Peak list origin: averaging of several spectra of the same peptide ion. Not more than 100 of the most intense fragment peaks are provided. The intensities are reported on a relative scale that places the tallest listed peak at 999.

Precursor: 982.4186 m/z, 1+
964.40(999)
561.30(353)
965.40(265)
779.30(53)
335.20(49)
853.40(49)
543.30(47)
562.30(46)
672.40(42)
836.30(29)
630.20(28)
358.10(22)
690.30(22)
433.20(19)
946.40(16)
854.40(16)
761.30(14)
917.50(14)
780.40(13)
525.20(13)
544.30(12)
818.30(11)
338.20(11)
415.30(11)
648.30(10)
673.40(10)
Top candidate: EYEPEMGK (0.99)
Mods: none
Elemental formula: C42H63N9O16S
Explained intensity: 76%
Bonds covered: 6 of 7
Order taken from the database: P4-E5
Annotation:
335.20 y3
561.30 y5
690.30 y6
853.40 y7
779.30 b6
836.30 b7
630.20 b5-H2O
964.40 parent-H2O
562.30 y5 13C
780.40 b6 13C
854.40 y7 13C

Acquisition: The sample was taken from Rattus norvegicus. Fragmentation type: CID. Fragments were measured at unit resolution, so match them within 0.5 m/z.